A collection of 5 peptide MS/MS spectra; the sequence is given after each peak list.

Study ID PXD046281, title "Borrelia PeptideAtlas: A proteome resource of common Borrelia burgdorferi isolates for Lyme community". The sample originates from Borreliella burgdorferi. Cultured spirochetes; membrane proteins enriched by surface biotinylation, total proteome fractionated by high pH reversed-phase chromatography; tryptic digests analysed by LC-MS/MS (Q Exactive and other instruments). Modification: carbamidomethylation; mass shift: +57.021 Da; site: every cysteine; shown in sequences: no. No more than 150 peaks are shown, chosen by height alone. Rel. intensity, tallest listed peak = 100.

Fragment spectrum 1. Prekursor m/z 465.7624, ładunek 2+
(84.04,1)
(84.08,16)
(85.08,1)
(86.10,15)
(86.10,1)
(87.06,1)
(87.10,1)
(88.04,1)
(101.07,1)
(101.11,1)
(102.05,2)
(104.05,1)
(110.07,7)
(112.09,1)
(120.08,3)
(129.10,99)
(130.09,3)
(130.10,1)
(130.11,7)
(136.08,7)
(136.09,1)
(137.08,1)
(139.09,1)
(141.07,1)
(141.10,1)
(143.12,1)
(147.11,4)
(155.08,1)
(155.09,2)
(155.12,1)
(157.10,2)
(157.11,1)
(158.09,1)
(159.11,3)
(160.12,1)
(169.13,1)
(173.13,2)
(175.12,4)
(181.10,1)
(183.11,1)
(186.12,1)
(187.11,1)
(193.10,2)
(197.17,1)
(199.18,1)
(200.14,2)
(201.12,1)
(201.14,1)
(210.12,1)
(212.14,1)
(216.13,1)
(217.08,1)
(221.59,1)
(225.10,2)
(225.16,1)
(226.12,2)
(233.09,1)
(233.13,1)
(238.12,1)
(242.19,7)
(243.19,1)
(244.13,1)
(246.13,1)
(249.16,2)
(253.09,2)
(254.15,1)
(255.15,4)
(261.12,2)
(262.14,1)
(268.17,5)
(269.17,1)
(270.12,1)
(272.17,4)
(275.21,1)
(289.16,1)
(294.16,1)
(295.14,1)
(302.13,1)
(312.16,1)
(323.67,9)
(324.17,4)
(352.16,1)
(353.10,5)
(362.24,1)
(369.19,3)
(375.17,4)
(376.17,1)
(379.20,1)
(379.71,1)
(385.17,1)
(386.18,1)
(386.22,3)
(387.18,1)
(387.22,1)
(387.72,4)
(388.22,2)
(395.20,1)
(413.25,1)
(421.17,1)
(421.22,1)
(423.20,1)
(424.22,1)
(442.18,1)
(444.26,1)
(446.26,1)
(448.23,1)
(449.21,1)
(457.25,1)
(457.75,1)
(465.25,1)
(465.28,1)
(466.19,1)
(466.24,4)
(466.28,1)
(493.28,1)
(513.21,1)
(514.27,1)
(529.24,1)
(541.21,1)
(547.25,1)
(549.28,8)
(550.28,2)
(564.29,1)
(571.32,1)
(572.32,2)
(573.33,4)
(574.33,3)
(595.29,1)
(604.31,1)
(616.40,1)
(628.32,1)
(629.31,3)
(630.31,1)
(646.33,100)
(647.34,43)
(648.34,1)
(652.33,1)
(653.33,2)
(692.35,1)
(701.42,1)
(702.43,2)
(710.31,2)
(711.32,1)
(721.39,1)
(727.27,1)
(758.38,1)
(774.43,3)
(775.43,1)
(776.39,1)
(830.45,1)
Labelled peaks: y(1) (175.12) | y(2) (272.17) | y(3) (386.22) | y(4) (549.28) | y(5) (646.33) | y(5)++ (323.67) | y(6) (774.43) | y(6)++ (387.72) | y(1)-H2O (157.11) | y(1)-NH3 (158.09) | y(2)-NH3 (255.15) | y(3)-NH3 (369.19) | y(5)-NH3 (629.31) | y(6)-NH3++ (379.20) | int PY-CO (233.13) | int PY (261.12) | int PYN (375.17) | Imm-K-NH3 (84.08) | Imm-L/I (86.10) | Imm-N (87.06) | Imm-K (101.11) | Imm-R-NH3 (112.09) | Imm-Y (136.08) | Imm-K-NH3 isotope (85.08) | Imm-L/I isotope (87.10) | Imm-Y isotope (137.08) | y(5)++ isotope (324.17) | int PYN isotope (376.17) | y(6)-NH3++ isotope (379.71) | y(3) isotope (387.22) | y(6)++ isotope (388.22) | y(4) isotope (550.28) | y(5)-NH3 isotope (630.31) | y(5) isotope (647.34) | y(5) 2nd isotope (648.34) | y(6) isotope (775.43)
Candidate peptides:
* (+42.01)-LKPYNPR isolated at M+1	0.90

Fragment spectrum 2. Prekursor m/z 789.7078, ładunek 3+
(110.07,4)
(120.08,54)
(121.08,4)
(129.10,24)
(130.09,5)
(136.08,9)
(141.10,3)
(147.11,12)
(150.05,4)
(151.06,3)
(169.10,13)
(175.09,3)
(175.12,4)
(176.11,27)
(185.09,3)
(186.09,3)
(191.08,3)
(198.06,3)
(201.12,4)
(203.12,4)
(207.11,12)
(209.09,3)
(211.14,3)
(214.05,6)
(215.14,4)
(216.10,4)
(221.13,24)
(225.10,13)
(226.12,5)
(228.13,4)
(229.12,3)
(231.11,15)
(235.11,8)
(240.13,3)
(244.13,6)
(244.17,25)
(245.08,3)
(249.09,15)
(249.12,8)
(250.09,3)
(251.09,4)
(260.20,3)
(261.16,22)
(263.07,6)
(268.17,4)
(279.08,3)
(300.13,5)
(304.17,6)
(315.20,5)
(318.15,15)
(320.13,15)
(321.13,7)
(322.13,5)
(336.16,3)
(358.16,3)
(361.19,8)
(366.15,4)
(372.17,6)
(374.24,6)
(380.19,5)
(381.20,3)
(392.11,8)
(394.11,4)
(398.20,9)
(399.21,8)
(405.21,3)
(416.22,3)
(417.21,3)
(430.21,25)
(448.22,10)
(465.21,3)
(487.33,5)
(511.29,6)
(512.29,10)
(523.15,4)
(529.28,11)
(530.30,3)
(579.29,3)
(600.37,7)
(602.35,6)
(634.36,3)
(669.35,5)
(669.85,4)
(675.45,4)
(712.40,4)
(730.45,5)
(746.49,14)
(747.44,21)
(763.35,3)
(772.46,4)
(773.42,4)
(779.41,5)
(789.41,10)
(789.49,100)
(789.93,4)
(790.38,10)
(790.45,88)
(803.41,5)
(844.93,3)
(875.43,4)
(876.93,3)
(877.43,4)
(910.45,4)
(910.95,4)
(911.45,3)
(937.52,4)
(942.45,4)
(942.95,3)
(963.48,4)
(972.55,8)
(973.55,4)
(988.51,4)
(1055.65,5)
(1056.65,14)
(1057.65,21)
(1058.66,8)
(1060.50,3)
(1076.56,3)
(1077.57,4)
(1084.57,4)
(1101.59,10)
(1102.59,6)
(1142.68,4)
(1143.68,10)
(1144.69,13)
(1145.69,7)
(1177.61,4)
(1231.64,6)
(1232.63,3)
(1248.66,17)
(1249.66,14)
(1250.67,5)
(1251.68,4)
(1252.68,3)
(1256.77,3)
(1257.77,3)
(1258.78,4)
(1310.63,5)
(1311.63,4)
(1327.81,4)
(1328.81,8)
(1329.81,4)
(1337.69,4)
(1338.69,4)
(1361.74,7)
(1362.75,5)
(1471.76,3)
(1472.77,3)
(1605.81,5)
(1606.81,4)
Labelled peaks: y(1) (147.11) | y(2) (261.16) | y(3) (374.24) | y(4) (487.33) | y(4)++ (244.17) | y(5) (602.35) | y(6) (730.45) | y(8) (972.55) | y(9) (1101.59) | y(10) (1248.66) | y(11) (1361.74) | y(13) (1605.81) | y(13)++ (803.41) | y(14)++ (876.93) | y(15)++ (942.45) | b(2) (249.12) | b(3) (336.16) | y(1)-H2O (129.10) | y(1)-NH3 (130.09) | y(2)-NH3 (244.13) | y(9)-NH3 (1084.57) | y(10)-NH3 (1231.64) | y(12)-H2O (1472.77) | y(14)-CH4SO++ (844.93) | y(15)-CH4SO++ (910.45) | b(2)-H2O (231.11) | b(3)-H2O (318.15) | b(4)-H2O (465.21) | a(2) (221.13) | int DEI (358.16) | int SFM (366.15) | int M(+15.99)DE (392.11) | int MM(+15.99)D (394.11) | int MM(+15.99)DE (523.15) | Imm-F (120.08) | Imm-F isotope (121.08) | y(14)++ isotope (877.43) | y(15)-CH4SO++ isotope (910.95) | y(15)-CH4SO++ 2nd isotope (911.45) | y(15)++ isotope (942.95) | y(8) isotope (973.55) | y(9) isotope (1102.59) | y(10)-NH3 isotope (1232.63) | y(10) isotope (1249.66) | y(10) 2nd isotope (1250.67) | y(10) 3rd isotope (1251.68) | y(11) isotope (1362.75) | y(13) isotope (1606.81)
Candidate peptides:
* FTSFMM(+15.99)DEIFENQKDLINK isolated at M+1	0.85
* FTSFM(+15.99)MDEIFENQKDLINK isolated at M+1	0.10
These differ only in where the modification sits.

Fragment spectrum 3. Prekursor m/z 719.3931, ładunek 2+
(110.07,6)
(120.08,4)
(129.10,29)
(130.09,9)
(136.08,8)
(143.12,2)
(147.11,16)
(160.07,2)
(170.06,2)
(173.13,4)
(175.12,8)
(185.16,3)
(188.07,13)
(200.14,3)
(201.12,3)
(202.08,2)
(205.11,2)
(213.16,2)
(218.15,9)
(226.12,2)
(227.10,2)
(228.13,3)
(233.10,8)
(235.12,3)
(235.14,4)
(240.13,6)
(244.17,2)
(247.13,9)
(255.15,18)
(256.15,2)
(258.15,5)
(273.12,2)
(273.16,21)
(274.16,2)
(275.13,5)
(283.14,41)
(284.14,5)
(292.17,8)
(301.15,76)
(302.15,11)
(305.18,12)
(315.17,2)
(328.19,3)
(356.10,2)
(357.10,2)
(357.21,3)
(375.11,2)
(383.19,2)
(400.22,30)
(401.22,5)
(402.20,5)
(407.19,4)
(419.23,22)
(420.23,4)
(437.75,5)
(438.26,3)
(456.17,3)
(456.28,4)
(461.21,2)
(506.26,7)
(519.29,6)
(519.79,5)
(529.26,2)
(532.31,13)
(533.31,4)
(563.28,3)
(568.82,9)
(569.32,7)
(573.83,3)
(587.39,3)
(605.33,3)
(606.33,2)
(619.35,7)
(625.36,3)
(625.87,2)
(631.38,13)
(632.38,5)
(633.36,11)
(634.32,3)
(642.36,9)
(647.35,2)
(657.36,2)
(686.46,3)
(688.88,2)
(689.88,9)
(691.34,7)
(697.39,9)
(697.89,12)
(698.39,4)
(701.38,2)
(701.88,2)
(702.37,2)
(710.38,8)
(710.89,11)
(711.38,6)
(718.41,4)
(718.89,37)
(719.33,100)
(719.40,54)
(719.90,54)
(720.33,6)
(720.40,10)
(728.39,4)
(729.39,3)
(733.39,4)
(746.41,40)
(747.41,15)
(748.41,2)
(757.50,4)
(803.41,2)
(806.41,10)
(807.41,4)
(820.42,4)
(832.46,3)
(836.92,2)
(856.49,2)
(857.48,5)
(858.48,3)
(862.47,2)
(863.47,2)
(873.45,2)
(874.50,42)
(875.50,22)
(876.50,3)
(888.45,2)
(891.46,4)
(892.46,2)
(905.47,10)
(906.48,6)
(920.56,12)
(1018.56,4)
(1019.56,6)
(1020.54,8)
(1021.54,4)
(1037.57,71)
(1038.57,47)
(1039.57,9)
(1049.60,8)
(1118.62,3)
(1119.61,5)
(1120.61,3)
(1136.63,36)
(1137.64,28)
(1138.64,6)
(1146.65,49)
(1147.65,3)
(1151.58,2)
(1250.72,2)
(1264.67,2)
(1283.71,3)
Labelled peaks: y(1) (147.11) | y(2) (218.15) | y(3) (305.18) | y(4) (419.23) | y(5) (532.31) | y(6) (631.38) | y(7) (746.41) | y(8) (874.50) | y(8)++ (437.75) | y(9) (1037.57) | y(9)++ (519.29) | y(10) (1136.63) | y(10)++ (568.82) | y(11)++ (625.36) | y(1)-H2O (129.10) | y(1)-NH3 (130.09) | y(2)-H2O (200.14) | y(2)-NH3 (201.12) | y(4)-H2O (401.22) | y(4)-NH3 (402.20) | y(7)-H2O (728.39) | y(8)-H2O (856.49) | y(8)-NH3 (857.48) | y(9)-H2O (1019.56) | y(9)-NH3 (1020.54) | y(10)-H2O (1118.62) | y(10)-NH3 (1119.61) | int NSA (273.12) | int INS (315.17) | int DVI (328.19) | int YKD (407.19) | int KDVI (456.28) | int VYKD (506.26) | Imm-Y (136.08) | y(4) isotope (420.23) | y(8)++ isotope (438.26) | y(9)++ isotope (519.79) | y(5) isotope (533.31) | y(10)++ isotope (569.32) | y(11)++ isotope (625.87) | y(6) isotope (632.38) | y(7)-H2O isotope (729.39) | y(7) isotope (747.41) | y(7) 2nd isotope (748.41) | y(8)-NH3 isotope (858.48) | y(8) isotope (875.50) | y(8) 2nd isotope (876.50) | y(9)-NH3 isotope (1021.54) | y(9) isotope (1038.57) | y(9) 2nd isotope (1039.57) | y(10)-NH3 isotope (1120.61) | y(10) isotope (1137.64) | y(10) 2nd isotope (1138.64)
Candidate peptides:
* (+42.01)-GSIVYKDVINSAK isolated at M+2	0.90

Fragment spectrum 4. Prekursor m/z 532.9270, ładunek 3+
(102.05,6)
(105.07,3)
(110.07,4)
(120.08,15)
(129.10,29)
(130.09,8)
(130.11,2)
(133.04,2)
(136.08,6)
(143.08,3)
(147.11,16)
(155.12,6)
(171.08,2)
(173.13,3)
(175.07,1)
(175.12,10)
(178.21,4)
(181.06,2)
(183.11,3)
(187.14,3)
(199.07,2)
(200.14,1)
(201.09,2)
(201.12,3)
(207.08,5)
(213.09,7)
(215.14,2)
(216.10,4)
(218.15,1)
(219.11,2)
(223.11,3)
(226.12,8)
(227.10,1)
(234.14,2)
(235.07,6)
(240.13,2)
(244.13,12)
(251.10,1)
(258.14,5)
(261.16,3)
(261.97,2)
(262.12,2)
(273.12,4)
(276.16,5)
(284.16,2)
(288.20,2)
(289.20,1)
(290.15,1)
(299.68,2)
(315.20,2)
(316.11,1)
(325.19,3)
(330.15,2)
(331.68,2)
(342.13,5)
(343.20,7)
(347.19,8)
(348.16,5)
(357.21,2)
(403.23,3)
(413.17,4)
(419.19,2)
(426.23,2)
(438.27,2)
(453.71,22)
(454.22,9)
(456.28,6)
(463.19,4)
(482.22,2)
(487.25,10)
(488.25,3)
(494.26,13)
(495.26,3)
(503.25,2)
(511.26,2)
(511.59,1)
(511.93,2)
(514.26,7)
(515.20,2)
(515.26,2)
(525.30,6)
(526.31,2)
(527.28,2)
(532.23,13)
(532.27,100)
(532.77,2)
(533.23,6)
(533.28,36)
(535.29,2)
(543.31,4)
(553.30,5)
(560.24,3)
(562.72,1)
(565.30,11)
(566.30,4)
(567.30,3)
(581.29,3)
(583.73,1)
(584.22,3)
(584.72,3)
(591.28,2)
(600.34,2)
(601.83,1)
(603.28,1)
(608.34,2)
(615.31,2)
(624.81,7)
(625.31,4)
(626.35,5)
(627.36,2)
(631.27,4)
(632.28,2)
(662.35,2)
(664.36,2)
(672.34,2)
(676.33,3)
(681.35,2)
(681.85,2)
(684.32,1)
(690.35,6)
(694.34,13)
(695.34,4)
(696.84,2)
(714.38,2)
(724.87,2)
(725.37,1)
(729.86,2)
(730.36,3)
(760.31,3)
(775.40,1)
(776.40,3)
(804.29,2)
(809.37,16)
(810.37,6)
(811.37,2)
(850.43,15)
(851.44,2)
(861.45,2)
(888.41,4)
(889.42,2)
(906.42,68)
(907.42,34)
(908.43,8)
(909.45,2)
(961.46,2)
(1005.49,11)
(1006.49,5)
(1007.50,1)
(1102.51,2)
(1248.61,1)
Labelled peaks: y(1) (147.11) | y(2) (276.16) | y(3) (347.19) | y(4) (494.26) | y(5) (565.30) | y(6) (694.34) | y(7) (809.37) | y(8) (906.42) | y(8)++ (453.71) | y(9) (1005.49) | y(9)++ (503.25) | y(10)++ (567.30) | y(11) (1248.61) | y(11)++ (624.81) | y(12)++ (681.35) | y(13)++ (724.87) | b(2) (235.07) | b(3) (348.16) | b(4) (463.19) | b(5) (591.28) | b(6) (690.35) | b(10) (1102.51) | y(1)-H2O (129.10) | y(1)-NH3 (130.09) | y(2)-H2O (258.14) | y(6)-H2O (676.33) | y(8)-H2O (888.41) | b(2)-CH4SO (171.08) | b(3)-CH4SO (284.16) | b(3)-H2O (330.15) | b(5)-CH4SO (527.28) | b(6)-CH4SO (626.35) | b(6)-H2O (672.34) | a(2) (207.08) | a(6) (662.35) | precursor-CH4SO+++ (511.26) | int SI-CO (173.13) | int SI-H2O (183.11) | int EA (201.09) | int SI (201.12) | int PD (213.09) | int AF (219.11) | int DK (244.13) | int AFA (290.15) | int DEA (316.11) | int PDE (342.13) | int DKV (343.20) | int IDK (357.21) | int PDEA (413.17) | int EAFA (419.19) | int IDKV (456.28) | int PDEAF (560.24) | int PDEAFA (631.27) | Imm-E (102.05) | Imm-F (120.08) | y(1)-H2O isotope (130.11) | y(8)++ isotope (454.22) | y(4) isotope (495.26) | precursor-CH4SO+++ isotope (511.59) | precursor-CH4SO+++ 2nd isotope (511.93) | y(5) isotope (566.30) | y(11)++ isotope (625.31) | b(6)-CH4SO isotope (627.36) | int PDEAFA isotope (632.28) | y(12)++ isotope (681.85) | y(6) isotope (695.34) | y(13)++ isotope (725.37) | y(7) isotope (810.37) | y(7) 2nd isotope (811.37) | y(8)-H2O isotope (889.42) | y(8) isotope (907.42) | y(8) 2nd isotope (908.43) | y(9) isotope (1006.49) | y(9) 2nd isotope (1007.50)
Candidate peptides:
* M(+15.99)SIDKVPDEAFAEK isolated at M+1	0.99

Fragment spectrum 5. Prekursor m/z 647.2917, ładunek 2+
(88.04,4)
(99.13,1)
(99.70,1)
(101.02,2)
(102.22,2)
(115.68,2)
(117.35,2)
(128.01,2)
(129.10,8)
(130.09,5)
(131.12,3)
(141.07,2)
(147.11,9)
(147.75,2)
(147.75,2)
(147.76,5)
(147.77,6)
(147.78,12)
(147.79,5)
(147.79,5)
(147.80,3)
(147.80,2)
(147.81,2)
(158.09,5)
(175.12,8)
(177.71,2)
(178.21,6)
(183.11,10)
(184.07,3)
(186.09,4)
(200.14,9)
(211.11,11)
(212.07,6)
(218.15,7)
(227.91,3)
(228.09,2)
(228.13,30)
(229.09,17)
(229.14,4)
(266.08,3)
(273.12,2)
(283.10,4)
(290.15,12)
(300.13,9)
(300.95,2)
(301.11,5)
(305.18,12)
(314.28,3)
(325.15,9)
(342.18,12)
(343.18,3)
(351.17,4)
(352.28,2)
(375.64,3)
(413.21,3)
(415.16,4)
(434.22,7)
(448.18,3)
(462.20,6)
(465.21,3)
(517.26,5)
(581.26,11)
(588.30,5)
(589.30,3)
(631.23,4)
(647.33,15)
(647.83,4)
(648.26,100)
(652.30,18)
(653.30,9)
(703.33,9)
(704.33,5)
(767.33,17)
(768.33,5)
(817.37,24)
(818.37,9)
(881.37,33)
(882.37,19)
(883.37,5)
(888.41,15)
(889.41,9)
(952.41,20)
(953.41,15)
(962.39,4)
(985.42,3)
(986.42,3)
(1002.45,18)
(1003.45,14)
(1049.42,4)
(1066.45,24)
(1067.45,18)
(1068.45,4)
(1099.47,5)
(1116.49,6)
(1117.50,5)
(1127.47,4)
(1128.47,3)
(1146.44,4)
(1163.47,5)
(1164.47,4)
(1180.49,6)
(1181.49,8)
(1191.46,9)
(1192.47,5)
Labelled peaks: y(1) (147.11) | y(2) (218.15) | y(3) (305.18) | y(4) (434.22) | y(5) (581.26) | y(6) (652.30) | y(7) (767.33) | y(8) (881.37) | y(9) (952.41) | y(10) (1066.45) | y(11) (1180.49) | b(2) (228.13) | b(3) (342.18) | b(4) (413.21) | y(1)-H2O (129.10) | y(1)-NH3 (130.09) | y(5)-CH4SO (517.26) | y(6)-CH4SO (588.30) | y(7)-CH4SO (703.33) | y(8)-CH4SO (817.37) | y(9)-CH4SO (888.41) | y(10)-CH4SO (1002.45) | y(10)-NH3 (1049.42) | y(11)-CH4SO (1116.49) | y(11)-NH3 (1163.47) | b(2)-NH3 (211.11) | b(3)-NH3 (325.15) | a(2) (200.14) | int NA-CO (158.09) | int NA (186.09) | int NN (229.09) | int NNA (300.13) | int AND (301.11) | int NAND (415.16) | Imm-D (88.04) | b(2) isotope (229.14) | b(3) isotope (343.18) | y(6)-CH4SO isotope (589.30) | y(6) isotope (653.30) | y(7)-CH4SO isotope (704.33) | y(7) isotope (768.33) | y(8)-CH4SO isotope (818.37) | y(8) isotope (882.37) | y(8) 2nd isotope (883.37) | y(9)-CH4SO isotope (889.41) | y(9) isotope (953.41) | y(10)-CH4SO isotope (1003.45) | y(10) isotope (1067.45) | y(10) 2nd isotope (1068.45) | y(11)-CH4SO isotope (1117.50) | y(11)-NH3 isotope (1164.47) | y(11) isotope (1181.49)
Candidate peptides:
* INNANDAM(+15.99)ESAK	0.99